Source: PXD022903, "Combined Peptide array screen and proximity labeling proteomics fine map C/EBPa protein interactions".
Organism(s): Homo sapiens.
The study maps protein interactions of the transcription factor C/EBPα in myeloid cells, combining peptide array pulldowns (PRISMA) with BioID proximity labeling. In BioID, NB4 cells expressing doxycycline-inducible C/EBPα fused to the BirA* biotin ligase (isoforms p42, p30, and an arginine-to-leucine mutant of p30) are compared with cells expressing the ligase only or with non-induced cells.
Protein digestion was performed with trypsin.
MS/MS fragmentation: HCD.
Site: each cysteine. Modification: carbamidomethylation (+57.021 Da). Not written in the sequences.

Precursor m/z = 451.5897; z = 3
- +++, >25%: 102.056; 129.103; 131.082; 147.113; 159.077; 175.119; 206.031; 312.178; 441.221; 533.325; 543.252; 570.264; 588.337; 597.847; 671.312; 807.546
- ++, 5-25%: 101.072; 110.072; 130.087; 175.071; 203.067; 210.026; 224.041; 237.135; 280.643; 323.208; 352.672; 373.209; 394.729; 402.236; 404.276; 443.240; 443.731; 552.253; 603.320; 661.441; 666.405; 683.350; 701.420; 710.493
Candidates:
1. SAEGSNPPKPLKK - 0.90
Modified residues: none
Elemental formula: C59H101N17O19
Monoisotopic mass: 1351.7460 Da
Intensity explained: 43%
Bond coverage: 5 of 12
Protein's organism: Homo sapiens
Assignments:
- a2+, 131.08
- b2+, 159.08
- y1-H2O+, 129.10
- y7+, 807.55
- y10++, 533.33
- y11++, 597.85
- y1+, 147.11
- immonium E, 102.06
- y1-NH3+, 130.09
- y7++, 404.28
- y6+, 710.49
- int(PPKPLK), 661.44
- int(PPK), 323.21